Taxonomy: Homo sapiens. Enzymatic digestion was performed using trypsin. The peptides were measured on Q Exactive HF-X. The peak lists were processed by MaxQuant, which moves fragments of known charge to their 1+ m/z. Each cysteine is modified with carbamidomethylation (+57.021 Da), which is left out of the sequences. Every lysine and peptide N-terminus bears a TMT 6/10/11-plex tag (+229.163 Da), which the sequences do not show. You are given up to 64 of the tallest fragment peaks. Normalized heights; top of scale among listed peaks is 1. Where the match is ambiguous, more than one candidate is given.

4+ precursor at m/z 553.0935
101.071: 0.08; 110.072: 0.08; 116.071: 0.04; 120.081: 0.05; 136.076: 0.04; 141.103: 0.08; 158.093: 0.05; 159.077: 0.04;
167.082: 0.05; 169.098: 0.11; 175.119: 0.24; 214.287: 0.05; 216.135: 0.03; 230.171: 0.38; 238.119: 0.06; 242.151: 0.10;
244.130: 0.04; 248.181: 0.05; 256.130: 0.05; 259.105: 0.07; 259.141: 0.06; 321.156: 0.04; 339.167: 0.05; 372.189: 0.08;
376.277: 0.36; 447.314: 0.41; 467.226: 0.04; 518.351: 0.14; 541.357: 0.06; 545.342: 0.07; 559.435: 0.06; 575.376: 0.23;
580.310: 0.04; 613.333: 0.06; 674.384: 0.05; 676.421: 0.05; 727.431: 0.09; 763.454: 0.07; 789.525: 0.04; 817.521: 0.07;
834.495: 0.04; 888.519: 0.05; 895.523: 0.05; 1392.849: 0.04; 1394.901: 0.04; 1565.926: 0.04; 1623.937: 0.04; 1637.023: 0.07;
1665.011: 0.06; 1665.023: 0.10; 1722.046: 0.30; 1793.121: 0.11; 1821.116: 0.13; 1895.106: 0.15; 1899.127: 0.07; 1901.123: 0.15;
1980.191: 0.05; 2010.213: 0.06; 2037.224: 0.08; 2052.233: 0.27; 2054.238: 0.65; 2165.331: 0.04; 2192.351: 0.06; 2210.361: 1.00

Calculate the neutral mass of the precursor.
2208.345 Da, the result of (m/z minus 1.00728) times 4.

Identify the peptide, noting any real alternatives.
{"KTEFKTLEGVITR": "very strong"}

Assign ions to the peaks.
m/z 175.119: y1 +R
m/z 545.342: y5
m/z 674.384: y6 +E
m/z 888.519: y8 +TL
m/z 1392.849: y10 +FK
m/z 817.521: b3 +KTE
m/z 1665.023: b8
m/z 1722.046: b9 +G
m/z 1821.116: b10 +V
m/z 158.093: y1-NH3
m/z 259.141: y2-NH3
m/z 559.435: a1
m/z 789.525: a3
m/z 1637.023: a8
m/z 1793.121: a10
m/z 120.081: imm F
m/z 230.171: intact tag